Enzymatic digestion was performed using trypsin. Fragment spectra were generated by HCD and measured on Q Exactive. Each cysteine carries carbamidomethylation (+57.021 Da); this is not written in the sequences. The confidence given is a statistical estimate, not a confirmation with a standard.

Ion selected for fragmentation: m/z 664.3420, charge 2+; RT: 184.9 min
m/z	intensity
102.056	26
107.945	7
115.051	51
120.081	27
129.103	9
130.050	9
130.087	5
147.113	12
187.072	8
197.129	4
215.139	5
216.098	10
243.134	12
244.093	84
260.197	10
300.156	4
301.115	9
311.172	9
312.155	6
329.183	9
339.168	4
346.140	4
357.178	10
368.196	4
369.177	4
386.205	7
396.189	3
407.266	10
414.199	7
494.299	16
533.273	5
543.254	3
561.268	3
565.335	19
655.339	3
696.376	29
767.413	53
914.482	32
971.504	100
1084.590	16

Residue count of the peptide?
13 residues in total.

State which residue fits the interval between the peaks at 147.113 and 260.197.
Spacing 113.084 -> leucine or isoleucine (L/I), residue mass 113.084.

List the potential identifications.
1) GGELGFAMASFLK 0.99

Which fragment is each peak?
147.11 -> y1, 260.20 -> y2, 407.27 -> y3, 494.30 -> y4, 565.34 -> y5, 696.38 -> y6, 767.41 -> y7, 914.48 -> y8, 971.50 -> y9, 1084.59 -> y10, 115.05 -> b2, 244.09 -> b3, 357.18 -> b4, 414.20 -> b5, 561.27 -> b6, 129.10 -> y1-H2O, 130.09 -> y1-NH3, 339.17 -> b4-H2O, 396.19 -> b5-H2O, 543.25 -> b6-H2O, 216.10 -> a3, 329.18 -> a4, 386.21 -> a5, 533.27 -> a6, 655.34 -> p-H2O²⁺, 187.07 -> int. GE, 215.14 -> int. EL-CO, 243.13 -> int. EL, 300.16 -> int. GEL, 102.06 -> immonium E, 120.08 -> immonium F